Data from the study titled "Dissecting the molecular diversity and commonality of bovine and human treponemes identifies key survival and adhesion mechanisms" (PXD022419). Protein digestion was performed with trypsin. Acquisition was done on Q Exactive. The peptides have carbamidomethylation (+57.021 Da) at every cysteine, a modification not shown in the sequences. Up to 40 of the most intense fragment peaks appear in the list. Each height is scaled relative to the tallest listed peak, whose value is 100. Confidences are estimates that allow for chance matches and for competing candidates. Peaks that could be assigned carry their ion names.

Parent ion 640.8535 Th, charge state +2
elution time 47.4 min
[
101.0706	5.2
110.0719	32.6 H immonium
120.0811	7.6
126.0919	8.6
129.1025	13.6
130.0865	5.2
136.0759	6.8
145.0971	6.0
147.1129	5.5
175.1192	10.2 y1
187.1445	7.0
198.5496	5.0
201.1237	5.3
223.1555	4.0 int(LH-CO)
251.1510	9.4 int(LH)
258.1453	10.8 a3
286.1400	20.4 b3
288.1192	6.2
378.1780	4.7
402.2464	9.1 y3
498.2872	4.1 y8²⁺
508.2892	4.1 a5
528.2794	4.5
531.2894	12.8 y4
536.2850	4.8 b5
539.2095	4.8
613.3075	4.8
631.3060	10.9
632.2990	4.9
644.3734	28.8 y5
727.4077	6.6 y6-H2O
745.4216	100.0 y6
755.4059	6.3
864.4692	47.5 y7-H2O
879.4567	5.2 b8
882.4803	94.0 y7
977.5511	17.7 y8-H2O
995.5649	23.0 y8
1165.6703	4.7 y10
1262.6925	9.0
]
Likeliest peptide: DGILHTIEINR (0.99)
PTMs: none | Theoretical neutral mass: 1279.6884 Da | Precursor mass error: +3.1 ppm | Share of listed intensity explained: 77% | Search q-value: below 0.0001